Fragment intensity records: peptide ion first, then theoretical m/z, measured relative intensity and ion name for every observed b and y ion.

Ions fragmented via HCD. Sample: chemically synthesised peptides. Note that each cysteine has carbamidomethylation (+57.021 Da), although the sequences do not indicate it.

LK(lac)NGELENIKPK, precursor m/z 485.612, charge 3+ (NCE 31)
147.113 (Intensität 24) <y1>
186.634 (Intensität 1) <y3^2>
243.176 (Intensität 3) <y4^2>
244.166 (Intensität 100) <y2>
300.197 (Intensität 10) <y5^2>
307.661 (Intensität 4) <b5^2>
314.207 (Intensität 53) <b2>
364.203 (Intensität 3) <b6^2>
364.719 (Intensität 6) <y6^2>
372.261 (Intensität 40) <y3>
421.261 (Intensität 14) <y7^2>
428.250 (Intensität 15) <b3>
485.782 (Intensität 22) <y8^2>
514.293 (Intensität 12) <y9^2>
571.314 (Intensität 22) <y10^2>
599.388 (Intensität 58) <y5>
606.335 (Intensität 1) <b10^2>
614.314 (Intensität 45) <b5>
654.862 (Intensität 1) <b11^2>
671.372 (Intensität 14) <y11^2>
727.398 (Intensität 8) <b6>
728.430 (Intensität 47) <y6>
841.514 (Intensität 18) <y7>
856.441 (Intensität 2) <b7>
970.484 (Intensität 5) <b8>
970.557 (Intensität 3) <y8>
1027.578 (Intensität 6) <y9>
1083.568 (Intensität 1) <b9>
1141.621 (Intensität 2) <y10>

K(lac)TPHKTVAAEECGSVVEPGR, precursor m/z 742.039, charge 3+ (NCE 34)
175.119 (Intensität 5) <y1>
302.171 (Intensität 1) <b2>
328.690 (Intensität 33) <y6^2>
329.193 (Intensität 10) <y3>
557.304 (Intensität 2) <y5>
656.373 (Intensität 100) <y6>
712.846 (Intensität 1) <b12^2>
1135.611 (Intensität 1) <b10>

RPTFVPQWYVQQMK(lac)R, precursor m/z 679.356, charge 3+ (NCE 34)
175.119 (Intensität 35) <y1>
349.703 (Intensität 4) <b6^2>
375.235 (Intensität 14) <y2>
502.277 (Intensität 13) <b4>
506.276 (Intensität 19) <y3>
506.772 (Intensität 9) <b8^2>
588.303 (Intensität 3) <b9^2>
601.346 (Intensität 77) <b5>
634.334 (Intensität 39) <y4>
698.398 (Intensität 6) <b6>
762.393 (Intensität 74) <y5>
826.457 (Intensität 100) <b7>
861.461 (Intensität 74) <y6>
1012.536 (Intensität 40) <b8>
1024.524 (Intensität 50) <y7>
1175.600 (Intensität 16) <b9>
1210.604 (Intensität 29) <y8>
1274.668 (Intensität 6) <b10>
1435.715 (Intensität 2) <y10>

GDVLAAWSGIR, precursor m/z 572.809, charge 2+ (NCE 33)
173.056 (Intensität 5) <b2>
175.119 (Intensität 13) <y1>
272.124 (Intensität 40) <b3>
288.203 (Intensität 2) <y2>
345.224 (Intensität 7) <y3>
385.208 (Intensität 5) <b4>
432.257 (Intensität 18) <y4>
437.251 (Intensität 1) <y8^2>
456.245 (Intensität 4) <b5>
527.282 (Intensität 2) <b6>
618.336 (Intensität 38) <y5>
689.373 (Intensität 70) <y6>
713.362 (Intensität 1) <b7>
760.410 (Intensität 100) <y7>
873.494 (Intensität 38) <y8>
972.562 (Intensität 2) <y9>

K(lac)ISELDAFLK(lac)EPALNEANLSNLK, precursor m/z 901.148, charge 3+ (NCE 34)
147.113 (Intensität 63) <y1>
201.123 (Intensität 21) <b3^2>
260.197 (Intensität 11) <y2>
314.207 (Intensität 41) <b2>
401.239 (Intensität 12) <b3>
415.219 (Intensität 33) <b7^2>
461.272 (Intensität 20) <y4>
530.282 (Intensität 13) <b4>
574.356 (Intensität 15) <y5>
642.351 (Intensität 18) <y12^2>
758.393 (Intensität 15) <b6>
759.436 (Intensität 19) <y7>
888.479 (Intensität 23) <y8>
976.499 (Intensität 33) <b8>
1002.521 (Intensität 47) <y9>
1089.583 (Intensität 14) <b9>
1115.605 (Intensität 17) <y10>
1283.695 (Intensität 100) <y12>

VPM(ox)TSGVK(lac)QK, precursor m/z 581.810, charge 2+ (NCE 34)
147.113 (Intensität 6) <y1>
197.128 (Intensität 5) <b2>
275.171 (Intensität 6) <y2>
445.212 (Intensität 4) <b4>
475.287 (Intensität 13) <y3>
483.750 (Intensität 2) <y8^2>
532.276 (Intensität 100) <y9^2>
589.265 (Intensität 4) <b6>
631.377 (Intensität 9) <y5>
688.333 (Intensität 3) <b7>
718.409 (Intensität 20) <y6>
819.457 (Intensität 43) <y7>
966.492 (Intensität 23) <y8>
1063.545 (Intensität 5) <y9>

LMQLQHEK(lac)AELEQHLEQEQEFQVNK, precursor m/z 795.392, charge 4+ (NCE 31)
131.081 (Intensität 26) <y2^2>
147.113 (Intensität 37) <y1>
245.132 (Intensität 86) <b2>
261.156 (Intensität 100) <y2>
360.224 (Intensität 27) <y3>
373.190 (Intensität 75) <b3>
376.200 (Intensität 18) <b6^2>
488.283 (Intensität 23) <y4>
508.257 (Intensität 3) <b12^3>
511.251 (Intensität 3) <y8^2>
540.779 (Intensität 7) <b8^2>
575.280 (Intensität 10) <y9^2>
635.351 (Intensität 31) <y5>
696.344 (Intensität 7) <y11^2>
751.392 (Intensität 3) <b6>
764.394 (Intensität 19) <y6>
764.873 (Intensität 4) <y12^2>
767.045 (Intensität 16) <y18^3>
855.745 (Intensität 13) <y20^3>
880.435 (Intensität 5) <b7>
893.424 (Intensität 67) <y14^2>
898.432 (Intensität 9) <y21^3>
936.126 (Intensität 41) <y22^3>
940.448 (Intensität 3) <b22^3>
949.966 (Intensität 12) <y15^2>
973.471 (Intensität 93) <b23^3>
978.812 (Intensität 8) <y23^3>
1011.485 (Intensität 38) <b24^3>
1014.487 (Intensität 9) <y16^2>
1015.504 (Intensität 1) <b16^2>
1021.495 (Intensität 18) <y8>
1022.493 (Intensität 58) <y24^3>
1050.006 (Intensität 29) <y17^2>
1079.533 (Intensität 27) <b17^2>
1149.553 (Intensität 19) <y9>
1150.064 (Intensität 5) <y18^2>
1151.588 (Intensität 6) <b9>
1214.585 (Intensität 8) <y19^2>
1272.605 (Intensität 7) <b20^2>
1278.596 (Intensität 16) <y10>
1280.630 (Intensität 23) <b10>
1283.114 (Intensität 17) <y20^2>
1346.140 (Intensität 11) <b21^2>
1347.144 (Intensität 7) <y21^2>
1391.680 (Intensität 12) <y11>
1393.714 (Intensität 4) <b11>

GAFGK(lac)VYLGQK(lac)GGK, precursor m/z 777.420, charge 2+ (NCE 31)
129.066 (Intensität 21) <b2>
147.113 (Intensität 68) <y1>
204.134 (Intensität 18) <y2>
261.156 (Intensität 39) <y3>
333.156 (Intensität 2) <b4>
398.205 (Intensität 48) <b7^2>
461.272 (Intensität 28) <y4>
533.272 (Intensität 2) <b5>
547.287 (Intensität 5) <b10^2>
589.330 (Intensität 2) <y5>
646.352 (Intensität 64) <y6>
647.346 (Intensität 8) <b11^2>
704.367 (Intensität 39) <b13^2>
795.404 (Intensität 31) <b7>
922.499 (Intensität 100) <y8>
1021.568 (Intensität 35) <y9>
1221.684 (Intensität 4) <y10>
1278.705 (Intensität 18) <y11>
1293.684 (Intensität 3) <b11>